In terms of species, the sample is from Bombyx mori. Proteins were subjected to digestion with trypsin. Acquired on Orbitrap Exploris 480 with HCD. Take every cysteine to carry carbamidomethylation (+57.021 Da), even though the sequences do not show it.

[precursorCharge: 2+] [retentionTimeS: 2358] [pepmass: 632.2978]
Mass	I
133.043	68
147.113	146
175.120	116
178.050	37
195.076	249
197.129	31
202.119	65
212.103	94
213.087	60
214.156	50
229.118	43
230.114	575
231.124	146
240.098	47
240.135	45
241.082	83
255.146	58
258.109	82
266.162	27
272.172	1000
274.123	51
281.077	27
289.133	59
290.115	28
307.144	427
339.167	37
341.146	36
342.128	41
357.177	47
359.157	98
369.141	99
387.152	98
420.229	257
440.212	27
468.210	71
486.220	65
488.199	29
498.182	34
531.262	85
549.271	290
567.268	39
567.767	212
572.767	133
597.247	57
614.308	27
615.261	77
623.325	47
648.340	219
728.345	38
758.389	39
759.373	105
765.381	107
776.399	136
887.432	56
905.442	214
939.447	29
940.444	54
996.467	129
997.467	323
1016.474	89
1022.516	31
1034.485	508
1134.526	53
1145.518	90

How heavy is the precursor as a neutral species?
The neutral mass is 1262.581 Da, from (m/z − 1.00728) × 2.

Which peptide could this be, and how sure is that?
TQEEQVELCK
How sure: 99%

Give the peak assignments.
y1 at 147.113, y2 at 307.144, y3 at 420.229, y4 at 549.271, y5 at 648.340, y6 at 776.399, y7 at 905.442, y8 at 1034.485, b2 at 230.114, b3 at 359.157, b4 at 488.199, y2-H2O at 289.133, y2-NH3 at 290.115, y4-H2O at 531.262, y6-H2O at 758.389, y6-NH3 at 759.373, y7-H2O at 887.432, y8-H2O at 1016.474, y9-NH3 at 1145.518, y9-H2O++ at 572.767, b2-H2O at 212.103, b2-NH3 at 213.087, b3-H2O at 341.146, b3-NH3 at 342.128, b8-H2O at 939.447, a2 at 202.119, VE internal at 229.118, QE-H2O internal at 240.098, QE internal at 258.109, LC internal at 274.123, EQV-H2O internal at 339.167, EQV internal at 357.177, QEE-H2O internal at 369.141, QEE internal at 387.152, EEQV internal at 486.220, imm C(cam) at 133.043

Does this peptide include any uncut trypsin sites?
The peptide contains none.

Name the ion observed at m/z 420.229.
The signal at m/z 420.229 corresponds to y3, namely the last 3 residues (LCK), charge 1+.

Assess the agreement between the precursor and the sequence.
Error -0.2 ppm vs. calculated m/z 632.2979.